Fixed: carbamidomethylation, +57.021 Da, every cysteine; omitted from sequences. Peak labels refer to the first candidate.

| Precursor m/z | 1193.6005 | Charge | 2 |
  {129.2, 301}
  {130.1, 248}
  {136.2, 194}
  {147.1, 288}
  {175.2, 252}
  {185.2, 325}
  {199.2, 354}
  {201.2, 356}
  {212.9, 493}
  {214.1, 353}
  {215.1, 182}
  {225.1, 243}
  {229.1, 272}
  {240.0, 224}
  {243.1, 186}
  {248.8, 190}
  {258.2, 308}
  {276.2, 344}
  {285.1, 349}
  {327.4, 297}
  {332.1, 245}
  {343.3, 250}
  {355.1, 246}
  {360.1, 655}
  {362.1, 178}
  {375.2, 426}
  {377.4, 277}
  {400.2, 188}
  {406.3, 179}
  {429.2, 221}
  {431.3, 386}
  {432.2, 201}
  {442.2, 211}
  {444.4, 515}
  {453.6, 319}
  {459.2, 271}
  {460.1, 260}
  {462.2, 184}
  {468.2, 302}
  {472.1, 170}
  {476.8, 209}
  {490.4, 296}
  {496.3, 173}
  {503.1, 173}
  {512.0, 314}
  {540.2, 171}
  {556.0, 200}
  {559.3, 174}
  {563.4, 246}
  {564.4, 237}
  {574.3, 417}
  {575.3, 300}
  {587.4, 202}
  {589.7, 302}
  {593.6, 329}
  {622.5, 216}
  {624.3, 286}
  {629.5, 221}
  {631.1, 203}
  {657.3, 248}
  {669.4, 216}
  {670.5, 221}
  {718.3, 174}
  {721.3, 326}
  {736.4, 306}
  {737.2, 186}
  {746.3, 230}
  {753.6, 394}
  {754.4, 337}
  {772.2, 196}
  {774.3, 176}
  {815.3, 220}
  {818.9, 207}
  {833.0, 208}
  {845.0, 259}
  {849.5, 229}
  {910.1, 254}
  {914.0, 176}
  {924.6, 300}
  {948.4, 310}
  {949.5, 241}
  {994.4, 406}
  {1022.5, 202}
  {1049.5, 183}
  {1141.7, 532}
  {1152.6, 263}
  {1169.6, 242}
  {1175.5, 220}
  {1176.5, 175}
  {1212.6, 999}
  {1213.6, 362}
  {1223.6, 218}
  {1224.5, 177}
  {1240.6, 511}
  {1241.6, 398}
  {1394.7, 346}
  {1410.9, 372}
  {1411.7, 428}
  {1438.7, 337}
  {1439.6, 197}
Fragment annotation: 147.1 [y1]; 276.2 [y2]; 375.2 [y3]; 490.4 [y4]; 736.4 [y6]; 948.4 [y8]; 1049.5 [y9]; 994.4 [y18++]; 285.1 [b2]; 496.3 [b4]; 624.3 [b5]; 1022.5 [b9]; 1169.6 [b10]; 1240.6 [b11]; 1438.7 [b13]; 129.2 [y1-H2O]; 849.5 [b7-NH3]; 1152.6 [b10-NH3]; 1223.6 [b11-NH3]; 468.2 [a4]; 949.5 [y8 M+1]; 1224.5 [b11-NH3 M+1]; 1241.6 [b11 M+1]; 1439.6 [b13 M+1]
Assignment: QRNPQELGVFAPTPDFVDVEK (high)
PTMs: none
Molecular formula: C107H164N28O34
Mass error: -4.2 ppm
Intensity explained: 25%
Backbone bonds with an ion: 14 of 20
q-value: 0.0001
From protein: Ras and Rab interactor 2 (RIN2, Q8WYP3)
Precursor neutral mass: 2385.186 Da

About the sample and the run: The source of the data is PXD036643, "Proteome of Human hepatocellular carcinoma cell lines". organism=Homo sapiens. Recorded for this sample: run type: fraction series; strain: HCCLM3; material: cultured cells; health: hepatocellular carcinoma; medium: DMEM with 10% fetal bovine serum; extract: whole-cell lysate tryptic peptides, high-pH reversed-phase fractionated; fraction: 4. The protein sample was treated with trypsin for digestion. Tandem mass spectra were obtained on Q Exactive HF by means of HCD fragmentation. The fragment scans are low resolution (about ±0.5 m/z).